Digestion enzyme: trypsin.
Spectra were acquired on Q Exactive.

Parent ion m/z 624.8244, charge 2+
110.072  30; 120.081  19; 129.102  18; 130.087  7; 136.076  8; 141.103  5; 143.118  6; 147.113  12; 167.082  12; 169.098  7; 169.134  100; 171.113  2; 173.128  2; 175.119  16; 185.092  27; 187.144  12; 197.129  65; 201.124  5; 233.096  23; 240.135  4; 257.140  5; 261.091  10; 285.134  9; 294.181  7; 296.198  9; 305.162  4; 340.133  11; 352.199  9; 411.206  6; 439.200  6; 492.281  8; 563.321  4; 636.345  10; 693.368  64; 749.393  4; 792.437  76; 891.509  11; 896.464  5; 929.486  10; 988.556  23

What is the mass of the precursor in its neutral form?
Result 1247.634 Da; calc: (m/z − 1.00728) × 2.

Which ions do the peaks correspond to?
- 175.119: y1 +R
- 636.345: y6
- 693.368: y7 +G
- 792.437: y8 +V
- 891.509: y9 +V
- 988.556: y10 +P
- 261.091: b2 +EM
- 305.162: y2-NH3
- 340.133: b3-H2O
- 439.200: b4-H2O
- 233.096: a2
- 143.118: int. GI-CO
- 169.134: int. PV-CO
- 171.113: int. GI
- 197.129: int. PV
- 296.198: int. PVV
- 120.081: immonium F

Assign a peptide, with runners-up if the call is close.
EMPVVGGSGIFR, probability 0.99

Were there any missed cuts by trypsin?
It has none.